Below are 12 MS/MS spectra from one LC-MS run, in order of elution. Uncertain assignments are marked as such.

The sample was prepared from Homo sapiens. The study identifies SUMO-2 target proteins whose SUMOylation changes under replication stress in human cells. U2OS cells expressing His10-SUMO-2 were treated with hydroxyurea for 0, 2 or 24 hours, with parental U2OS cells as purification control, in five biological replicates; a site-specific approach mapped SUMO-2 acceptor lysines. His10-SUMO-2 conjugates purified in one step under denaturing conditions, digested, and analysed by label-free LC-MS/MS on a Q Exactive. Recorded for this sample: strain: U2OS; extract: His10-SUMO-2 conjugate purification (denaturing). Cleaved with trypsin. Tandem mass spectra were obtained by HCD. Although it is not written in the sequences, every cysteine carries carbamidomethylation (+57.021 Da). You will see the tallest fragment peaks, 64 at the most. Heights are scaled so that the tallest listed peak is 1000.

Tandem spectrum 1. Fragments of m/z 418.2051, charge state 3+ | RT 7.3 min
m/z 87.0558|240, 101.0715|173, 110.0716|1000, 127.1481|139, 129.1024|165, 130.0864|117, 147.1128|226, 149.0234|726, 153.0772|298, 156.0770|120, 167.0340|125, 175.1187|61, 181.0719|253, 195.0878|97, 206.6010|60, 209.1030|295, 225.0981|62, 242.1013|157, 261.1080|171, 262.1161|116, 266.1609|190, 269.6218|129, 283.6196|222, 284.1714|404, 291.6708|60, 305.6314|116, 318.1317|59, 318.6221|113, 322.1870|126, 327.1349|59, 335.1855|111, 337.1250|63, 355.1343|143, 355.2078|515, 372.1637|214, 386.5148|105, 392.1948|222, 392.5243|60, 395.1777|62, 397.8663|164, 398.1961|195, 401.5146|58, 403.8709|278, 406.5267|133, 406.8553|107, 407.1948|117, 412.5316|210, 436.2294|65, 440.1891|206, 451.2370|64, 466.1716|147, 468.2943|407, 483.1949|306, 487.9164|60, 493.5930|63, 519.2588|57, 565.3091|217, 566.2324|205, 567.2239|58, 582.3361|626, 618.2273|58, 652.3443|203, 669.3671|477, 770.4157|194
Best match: (+43.01)-HSSQTSNLAHK
Confidence: 99%
Fragment annotation:
imm H 110.0716
y5 582.3361
y3 355.2078
y6 669.3671
y4 468.2943
y2 284.1714
b4 483.1949
a1 153.0772
int AH 209.1030
b1 181.0719
imm N 87.0558
y1 147.1128
b5-H2O 2+ 283.6196
y5-NH3 565.3091
parent-NH3 3+ 412.5316
b5-H2O 566.2324
y6-NH3 652.3443
y7 770.4157
y2-H2O 266.1609
imm Q 101.0715
y1-H2O 129.1024
b4 2+ 242.1013
b4-NH3 466.1716
b3 355.1343
int LAH 322.1870
y1-NH3 130.0864
y6 2+ 335.1855
int NLAH 436.2294
b3-H2O 337.1250
y5 2+ 291.6708

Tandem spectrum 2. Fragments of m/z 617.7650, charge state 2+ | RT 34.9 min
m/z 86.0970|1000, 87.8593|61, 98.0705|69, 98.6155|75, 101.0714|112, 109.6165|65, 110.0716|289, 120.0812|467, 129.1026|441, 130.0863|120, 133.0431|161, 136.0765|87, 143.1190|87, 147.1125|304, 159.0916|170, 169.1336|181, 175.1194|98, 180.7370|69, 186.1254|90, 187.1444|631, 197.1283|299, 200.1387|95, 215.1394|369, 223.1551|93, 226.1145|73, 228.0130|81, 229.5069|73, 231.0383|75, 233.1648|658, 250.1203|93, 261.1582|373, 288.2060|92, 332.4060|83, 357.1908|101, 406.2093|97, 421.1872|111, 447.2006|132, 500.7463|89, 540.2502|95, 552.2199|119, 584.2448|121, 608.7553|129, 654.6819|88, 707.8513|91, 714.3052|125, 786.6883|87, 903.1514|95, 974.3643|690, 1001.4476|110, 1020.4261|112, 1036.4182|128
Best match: IFTCEYCNK
Confidence: 98%
Fragment annotation:
imm L/I 86.0970
b7 974.3643
a2 233.1648
imm F 120.0812
y1-H2O 129.1026
b2 261.1582
y1 147.1125
imm C(cam) 133.0431
parent-H2O 2+ 608.7553
y4 584.2448
y1-NH3 130.0863
y8-H2O 2+ 552.2199
y3 421.1872
imm Y 136.0765

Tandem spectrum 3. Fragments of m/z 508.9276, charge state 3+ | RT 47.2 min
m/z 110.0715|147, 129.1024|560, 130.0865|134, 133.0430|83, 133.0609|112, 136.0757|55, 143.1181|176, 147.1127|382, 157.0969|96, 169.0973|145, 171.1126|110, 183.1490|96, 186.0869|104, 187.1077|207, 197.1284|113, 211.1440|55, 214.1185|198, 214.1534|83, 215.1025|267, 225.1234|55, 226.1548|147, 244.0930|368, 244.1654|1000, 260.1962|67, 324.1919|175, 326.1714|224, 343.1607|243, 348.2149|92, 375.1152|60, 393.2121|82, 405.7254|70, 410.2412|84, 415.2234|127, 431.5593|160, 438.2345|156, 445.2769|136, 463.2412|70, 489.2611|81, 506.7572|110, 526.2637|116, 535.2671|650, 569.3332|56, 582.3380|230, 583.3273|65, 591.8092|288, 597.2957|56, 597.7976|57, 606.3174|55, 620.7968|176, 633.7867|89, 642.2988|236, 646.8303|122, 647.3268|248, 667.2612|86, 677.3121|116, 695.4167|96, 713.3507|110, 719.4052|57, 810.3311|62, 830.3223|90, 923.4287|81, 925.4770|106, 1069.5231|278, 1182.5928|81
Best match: VDQLGSDDIHNALK
Confidence: 99%
Fragment annotation:
y10 2+ 535.2671
y1-H2O 129.1024
y1 147.1127
int DQ 244.0930
y11 2+ 591.8092
y10 1069.5231
b2 215.1025
y12-NH3 2+ 647.3268
b3 343.1607
y5 582.3380
a2 187.1077
int LG-CO 143.1181
b4-H2O 438.2345
imm H 110.0715
y4 445.2769
y1-NH3 130.0865
y12-H2O 2+ 646.8303
y10-H2O 2+ 526.2637
int LG 171.1126
y9 2+ 506.7572
y13 2+ 713.3507
y8 925.4770
int NA 186.0869
y6 695.4167
y6 2+ 348.2149
y8 2+ 463.2412
y7 2+ 405.7254
y2 260.1962
int GSDD 375.1152

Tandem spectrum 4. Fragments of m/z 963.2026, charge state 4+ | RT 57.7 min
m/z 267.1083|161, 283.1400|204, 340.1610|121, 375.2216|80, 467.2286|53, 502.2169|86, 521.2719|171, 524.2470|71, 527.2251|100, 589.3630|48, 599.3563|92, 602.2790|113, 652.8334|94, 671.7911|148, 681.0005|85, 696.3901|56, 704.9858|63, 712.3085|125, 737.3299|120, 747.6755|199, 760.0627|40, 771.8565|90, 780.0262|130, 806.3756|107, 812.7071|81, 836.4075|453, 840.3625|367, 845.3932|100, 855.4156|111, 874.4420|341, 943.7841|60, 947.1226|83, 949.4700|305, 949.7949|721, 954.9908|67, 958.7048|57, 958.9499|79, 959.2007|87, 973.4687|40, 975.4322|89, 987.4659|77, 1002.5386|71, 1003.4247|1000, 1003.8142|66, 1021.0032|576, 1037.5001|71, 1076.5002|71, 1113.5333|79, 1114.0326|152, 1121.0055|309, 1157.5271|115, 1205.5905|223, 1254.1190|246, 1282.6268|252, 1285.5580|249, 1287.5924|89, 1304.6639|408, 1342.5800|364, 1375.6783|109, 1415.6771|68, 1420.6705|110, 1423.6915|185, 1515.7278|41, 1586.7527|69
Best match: HEPYGQQYPGQGPPSGQPPYGGHQPGLYPQQPNYK as its M+1 isotope
Confidence: 90%
Fragment annotation:
b8 1003.4247
y18 2+ 1021.0032
y23 3+ 836.4075
y11 1304.6639
b7 840.3625
b12 1342.5800
y7 874.4420
y27 3+ 949.4700
y24 2+ 1282.6268
b11 1285.5580
y23 2+ 1254.1190
y22 2+ 1205.5905
int PGQ 283.1400
y27 2+ 1423.6915
y4 521.2719
b2 267.1083
y20 2+ 13C 1114.0326
b12 2+ 671.7911
b6 712.3085
int QPN 340.1610
int PYGQQY 737.3299
y24 3+ 855.4156
b4 527.2251
y11 2+ 652.8334
a8 975.4322
parent-NH3 4+ 13C2 959.2007
b8 2+ 502.2169
y18 3+ 681.0005
parent-NH3 4+ 13C 958.9499
y20 2+ 1113.5333
y19-NH3 2+ 1076.5002
y8 1037.5001
y12-NH3 1415.6771
y28 3+ 1003.8142
parent-NH3 4+ 958.7048
int PPSGQ 467.2286

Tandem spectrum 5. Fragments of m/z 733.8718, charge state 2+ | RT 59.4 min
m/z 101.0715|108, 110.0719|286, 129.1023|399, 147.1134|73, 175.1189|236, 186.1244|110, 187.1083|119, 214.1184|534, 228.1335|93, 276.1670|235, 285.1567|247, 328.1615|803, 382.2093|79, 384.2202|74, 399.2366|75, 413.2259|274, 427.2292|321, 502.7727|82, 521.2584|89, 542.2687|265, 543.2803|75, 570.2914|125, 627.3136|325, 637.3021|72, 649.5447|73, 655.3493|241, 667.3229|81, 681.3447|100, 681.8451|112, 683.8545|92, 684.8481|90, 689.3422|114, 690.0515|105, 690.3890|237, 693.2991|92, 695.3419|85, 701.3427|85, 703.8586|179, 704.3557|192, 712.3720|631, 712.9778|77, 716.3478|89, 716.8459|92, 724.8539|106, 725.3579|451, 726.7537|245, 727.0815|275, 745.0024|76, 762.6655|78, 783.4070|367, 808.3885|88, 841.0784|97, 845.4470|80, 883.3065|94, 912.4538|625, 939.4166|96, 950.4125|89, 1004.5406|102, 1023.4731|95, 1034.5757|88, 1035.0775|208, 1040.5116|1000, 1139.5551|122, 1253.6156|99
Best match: (+43.01)-GLNVQEQLEHTR
Confidence: 99%
Fragment annotation:
y8 1040.5116
b3 328.1615
y7 912.4538
b2 214.1184
parent-NH3 2+ 725.3579
y6 783.4070
y10 2+ 627.3136
b4 427.2292
imm H 110.0719
y3 413.2259
y4 542.2687
y5 655.3493
y1 175.1189
y2 276.1670
y9 2+ 570.2914
a2 186.1244
imm Q 101.0715
y10 1253.6156
y8-NH3 1023.4731
int LN 228.1335
y11 2+ 683.8545
a4 399.2366

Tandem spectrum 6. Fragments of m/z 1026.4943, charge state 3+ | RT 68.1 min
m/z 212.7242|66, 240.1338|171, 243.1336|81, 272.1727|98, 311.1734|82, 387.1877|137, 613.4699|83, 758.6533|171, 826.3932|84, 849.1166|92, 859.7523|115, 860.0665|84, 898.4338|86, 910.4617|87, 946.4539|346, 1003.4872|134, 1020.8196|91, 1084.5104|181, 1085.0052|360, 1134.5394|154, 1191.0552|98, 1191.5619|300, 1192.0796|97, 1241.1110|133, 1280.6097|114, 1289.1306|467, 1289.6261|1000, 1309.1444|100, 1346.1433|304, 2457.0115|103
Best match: (+43.01)-TLENPVNVYNPSHSDSLASQQSVASHPR
Confidence: 60%
Fragment annotation:
y24 2+ 13C 1289.6261
y24 2+ 1289.1306
y20 2+ 13C 1085.0052
y25 2+ 1346.1433
y20 2+ 1084.5104
b2-H2O 240.1338
b3 387.1877
y24-NH3 2+ 1280.6097
y22 2+ 1191.0552
y2 272.1727
parent-NH3 3+ 1020.8196
b8 910.4617
int NPV 311.1734

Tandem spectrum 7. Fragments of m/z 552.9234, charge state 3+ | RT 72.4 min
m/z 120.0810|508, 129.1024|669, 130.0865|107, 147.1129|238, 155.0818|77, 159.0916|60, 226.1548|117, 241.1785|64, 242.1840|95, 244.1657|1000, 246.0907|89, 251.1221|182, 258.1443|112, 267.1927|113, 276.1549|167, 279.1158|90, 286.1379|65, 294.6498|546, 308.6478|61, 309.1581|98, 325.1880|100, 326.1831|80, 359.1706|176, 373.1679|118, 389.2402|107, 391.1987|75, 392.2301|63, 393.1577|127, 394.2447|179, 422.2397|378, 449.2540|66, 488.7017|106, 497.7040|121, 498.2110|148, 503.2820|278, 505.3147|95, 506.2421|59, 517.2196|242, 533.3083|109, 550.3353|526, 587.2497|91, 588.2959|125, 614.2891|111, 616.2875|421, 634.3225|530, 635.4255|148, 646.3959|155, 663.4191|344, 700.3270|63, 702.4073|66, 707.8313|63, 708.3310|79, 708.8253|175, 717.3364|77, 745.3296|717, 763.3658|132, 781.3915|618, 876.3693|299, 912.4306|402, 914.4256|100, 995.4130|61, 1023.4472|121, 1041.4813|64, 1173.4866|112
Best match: MDRNVEMFMNIEK
Confidence: 99%
Fragment annotation:
b6 745.3296
y1-H2O 129.1024
y6 781.3915
y5 634.3225
imm F 120.0810
b5 616.2875
y7 912.4306
b7 876.3693
y4 503.2820
b4 517.2196
y1 147.1129
int MF-CO 251.1221
y2 276.1549
y12 2+ 763.3658
int FMN 393.1577
a5 588.2959
b8 1023.4472
b6 2+ 373.1679
y2-H2O 258.1443
y1-NH3 130.0865
y3 389.2402
int MF 279.1158
int MN 246.0907
a6 717.3364
y6 2+ 391.1987
y8 1041.4813
b5 2+ 308.6478
int FMNI 506.2421

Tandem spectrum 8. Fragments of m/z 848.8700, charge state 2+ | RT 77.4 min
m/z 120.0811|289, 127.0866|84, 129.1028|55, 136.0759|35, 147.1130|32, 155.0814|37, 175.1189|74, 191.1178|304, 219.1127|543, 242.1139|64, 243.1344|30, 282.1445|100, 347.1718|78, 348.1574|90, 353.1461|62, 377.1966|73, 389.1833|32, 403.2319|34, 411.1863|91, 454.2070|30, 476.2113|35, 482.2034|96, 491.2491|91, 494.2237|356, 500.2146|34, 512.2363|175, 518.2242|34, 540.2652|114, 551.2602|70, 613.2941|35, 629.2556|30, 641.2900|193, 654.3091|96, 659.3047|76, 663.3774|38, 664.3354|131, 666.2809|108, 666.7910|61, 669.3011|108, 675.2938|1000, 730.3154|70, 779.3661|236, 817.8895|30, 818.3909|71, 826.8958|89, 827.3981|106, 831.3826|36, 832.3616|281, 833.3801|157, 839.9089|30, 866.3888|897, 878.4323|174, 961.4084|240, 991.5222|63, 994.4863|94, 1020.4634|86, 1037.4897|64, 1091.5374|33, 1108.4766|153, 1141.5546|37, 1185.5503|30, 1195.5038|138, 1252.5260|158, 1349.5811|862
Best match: FAQ(+0.98)PGSFEYEYAMR
Confidence: 98%
Fragment annotation:
y11 2+ 675.2938
y11 1349.5811
b2 219.1127
a2 191.1178
imm F 120.0811
y6 832.3616
y7 961.4084
y10 1252.5260
y8 1108.4766
y9 1195.5038
y4 540.2652
y5 669.3011
b3 348.1574
int PG-CO 127.0866
y1 175.1189
y3 377.1966
int PGS 242.1139
int PG 155.0814
imm Y 136.0759
int PGSFE 518.2242
int PGSF 389.1833

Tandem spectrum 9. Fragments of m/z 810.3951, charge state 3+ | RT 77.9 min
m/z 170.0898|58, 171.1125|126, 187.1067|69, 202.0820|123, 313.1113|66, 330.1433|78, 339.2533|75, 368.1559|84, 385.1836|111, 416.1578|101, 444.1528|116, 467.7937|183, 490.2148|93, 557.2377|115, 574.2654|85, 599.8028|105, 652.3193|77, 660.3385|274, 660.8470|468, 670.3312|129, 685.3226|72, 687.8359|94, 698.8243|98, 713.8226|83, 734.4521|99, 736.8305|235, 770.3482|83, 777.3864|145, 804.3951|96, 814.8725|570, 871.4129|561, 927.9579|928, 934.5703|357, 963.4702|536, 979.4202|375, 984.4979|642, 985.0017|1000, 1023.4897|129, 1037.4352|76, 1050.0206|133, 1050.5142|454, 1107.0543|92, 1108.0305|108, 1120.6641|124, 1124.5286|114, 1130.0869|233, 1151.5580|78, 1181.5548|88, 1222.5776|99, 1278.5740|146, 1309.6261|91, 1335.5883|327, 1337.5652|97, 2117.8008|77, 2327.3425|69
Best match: AGSNMLLIGVHGPTTPCEEVSMK as its M+1 isotope
Confidence: 90%
Fragment annotation:
y18 2+ 13C 985.0017
y17 2+ 927.9579
y18 2+ 984.4979
y15 2+ 814.8725
y16 2+ 871.4129
y19 2+ 13C 1050.5142
y8 979.4202
y12 1335.5883
y13 2+ 736.8305
y11 1278.5740
y19 2+ 1050.0206
b20-H2O 2+ 1023.4897
b7-NH3 670.3312
int IG 171.1125
int SN 202.0820
b5-NH3 444.1528
b6-NH3 557.2377
parent-NH3 3+ 804.3951
y8 2+ 490.2148
y20 2+ 1107.0543
b6 574.2654
b4 330.1433
int VS 187.1067
b4-NH3 313.1113

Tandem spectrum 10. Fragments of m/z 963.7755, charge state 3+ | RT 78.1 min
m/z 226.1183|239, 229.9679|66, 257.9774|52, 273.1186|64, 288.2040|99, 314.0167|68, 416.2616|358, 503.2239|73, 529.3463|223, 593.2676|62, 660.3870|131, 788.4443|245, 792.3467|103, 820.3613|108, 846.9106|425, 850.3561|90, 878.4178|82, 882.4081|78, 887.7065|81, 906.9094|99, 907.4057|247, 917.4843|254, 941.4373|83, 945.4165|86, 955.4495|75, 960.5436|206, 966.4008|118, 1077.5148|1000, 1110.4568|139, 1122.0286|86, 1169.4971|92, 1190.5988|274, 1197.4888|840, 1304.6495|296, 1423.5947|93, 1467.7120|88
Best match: SRWTCTSSGSSPQYNICEQMIQIR
Confidence: 99%
Fragment annotation:
y8 1077.5148
b11 1197.4888
y13 2+ 846.9106
y3 416.2616
y10 1304.6495
y9 1190.5988
y7 917.4843
y6 788.4443
int PQ 226.1183
y4 529.3463
b10 1110.4568
y5 660.3870
b8 966.4008
b6 792.3467
y2 288.2040
b16 2+ 906.9094
a11 1169.4971
b15 2+ 850.3561
y11 1467.7120
int PQYN 503.2239

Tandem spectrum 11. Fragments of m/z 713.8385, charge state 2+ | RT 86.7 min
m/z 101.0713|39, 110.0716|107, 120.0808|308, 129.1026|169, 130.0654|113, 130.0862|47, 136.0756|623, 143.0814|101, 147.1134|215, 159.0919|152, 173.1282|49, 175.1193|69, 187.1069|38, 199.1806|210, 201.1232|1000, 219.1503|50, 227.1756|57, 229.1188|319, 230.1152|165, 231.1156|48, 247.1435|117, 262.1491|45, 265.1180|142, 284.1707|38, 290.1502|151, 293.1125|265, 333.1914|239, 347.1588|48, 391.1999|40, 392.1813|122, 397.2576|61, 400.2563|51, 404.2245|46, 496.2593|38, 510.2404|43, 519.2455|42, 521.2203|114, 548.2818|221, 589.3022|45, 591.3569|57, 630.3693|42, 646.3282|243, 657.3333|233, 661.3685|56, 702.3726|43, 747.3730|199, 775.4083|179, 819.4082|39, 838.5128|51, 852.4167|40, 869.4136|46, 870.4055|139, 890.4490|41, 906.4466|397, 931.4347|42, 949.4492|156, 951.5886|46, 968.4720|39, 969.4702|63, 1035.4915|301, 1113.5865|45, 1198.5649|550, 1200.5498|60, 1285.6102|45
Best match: DIYEMNLSQWK
Confidence: 99%
Fragment annotation:
a2 201.1232
imm Y 136.0756
y9 1198.5649
y7 906.4466
b2 229.1188
y8 1035.4915
int YE 293.1125
y2 333.1914
y4 548.2818
y1 147.1134
y6 775.4083
y1-H2O 129.1026
imm W 159.0919
int YE-CO 265.1180
b3 392.1813
b4 521.2203
y5 661.3685
y1-NH3 130.0862
imm Q 101.0713

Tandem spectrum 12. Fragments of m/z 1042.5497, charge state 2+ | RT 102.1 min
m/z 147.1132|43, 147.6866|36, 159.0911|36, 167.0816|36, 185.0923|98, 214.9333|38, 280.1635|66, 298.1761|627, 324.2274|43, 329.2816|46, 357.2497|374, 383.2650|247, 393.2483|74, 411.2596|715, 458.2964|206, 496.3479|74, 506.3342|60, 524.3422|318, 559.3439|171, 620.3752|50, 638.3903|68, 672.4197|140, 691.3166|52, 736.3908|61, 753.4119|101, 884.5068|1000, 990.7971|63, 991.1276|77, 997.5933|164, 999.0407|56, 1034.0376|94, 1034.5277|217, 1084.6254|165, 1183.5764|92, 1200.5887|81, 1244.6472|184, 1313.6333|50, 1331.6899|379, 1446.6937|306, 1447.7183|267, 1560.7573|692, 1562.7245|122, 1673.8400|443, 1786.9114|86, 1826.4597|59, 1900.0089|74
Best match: SPLLLNDSCSLPDLTTPLK
Confidence: 99%
Fragment annotation:
y8 884.5068
b4 411.2596
y14 1560.7573
b3 298.1761
y15 1673.8400
y12 1331.6899
y3 357.2497
b5 524.3422
y13 1446.6937
a4 383.2650
y4 458.2964
y11 1244.6472
y5 559.3439
y10 1084.6254
y9 997.5933
y6 672.4197
b7 753.4119
b2 185.0923
parent-NH3 2+ 1034.0376
b11-NH3 1183.5764
y16 1786.9114
b11 1200.5887
b4-H2O 393.2483
y17 1900.0089
a5 496.3479
b6 638.3903
b3-H2O 280.1635
b7-NH3 736.3908
b5-H2O 506.3342
y18 2+ 999.0407
b6-H2O 620.3752
y1 147.1132
int PLL 324.2274
b2-H2O 167.0816